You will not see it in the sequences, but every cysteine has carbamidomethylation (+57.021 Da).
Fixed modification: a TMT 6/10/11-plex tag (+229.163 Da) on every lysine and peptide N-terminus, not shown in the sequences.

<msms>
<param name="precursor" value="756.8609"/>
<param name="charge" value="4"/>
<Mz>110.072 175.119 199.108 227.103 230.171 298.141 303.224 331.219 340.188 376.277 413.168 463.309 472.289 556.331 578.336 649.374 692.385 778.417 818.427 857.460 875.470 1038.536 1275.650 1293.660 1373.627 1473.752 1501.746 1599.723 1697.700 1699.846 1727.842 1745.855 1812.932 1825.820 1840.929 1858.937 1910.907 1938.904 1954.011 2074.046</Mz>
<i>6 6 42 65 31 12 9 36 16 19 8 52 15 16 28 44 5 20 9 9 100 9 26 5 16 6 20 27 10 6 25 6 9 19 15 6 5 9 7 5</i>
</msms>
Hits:
1. TPQPCS[+79.9663]RPAS[+79.9663]PEPELLPEADSK: 0.99
Modifications: phosphorylation on S6 and phosphorylation on S10 | Precursor mass error: +0.9 ppm | Explained intensity: 77% | Cleavages seen: 9 of 21 | Protein's organism: Homo sapiens | Neutral mass: 3023.414 Da | Residues whose order the peaks leave open: P2-Q3, P4-E12, P13-L16
Peak identities:
199.108 → internal-PE-28
227.103 → internal-PE
230.171 → intact tag
298.141 → internal-PEA
303.224 → a1
331.219 → b1
340.188 → internal-PEL
376.277 → y1
413.168 → internal-PEAD
463.309 → y2
556.331 → b3
578.336 → y3
649.374 → y4
778.417 → y5
857.460 → y6-18
875.470 → y6
1038.536 → b7-98
1373.627 → b10-98
1599.723 → b12-98
1697.700 → b12
1825.820 → b14-98
1938.904 → b15-98

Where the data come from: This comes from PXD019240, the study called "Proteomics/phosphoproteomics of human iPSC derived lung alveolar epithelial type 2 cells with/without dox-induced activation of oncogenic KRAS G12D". The material is from Homo sapiens. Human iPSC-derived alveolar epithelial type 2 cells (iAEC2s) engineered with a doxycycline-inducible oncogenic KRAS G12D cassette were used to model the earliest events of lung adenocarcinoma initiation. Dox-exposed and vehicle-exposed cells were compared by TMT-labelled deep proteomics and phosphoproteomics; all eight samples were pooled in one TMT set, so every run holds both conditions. Sample conditions: strain: iPSC line with NKX2-1 GFP and SFTPC tdTomato reporters; material: iPSC-derived alveolar epithelial type 2 cells; genotype: doxycycline-inducible KRAS G12D in AAVS1; extract: phosphopeptide enrichment; tmt mix: doxycycline vs vehicle. Peptides were generated by digestion with trypsin. Measured on Q Exactive HF-X. Fragment peaks have been charge-reduced to 1+ wherever their charge could be determined.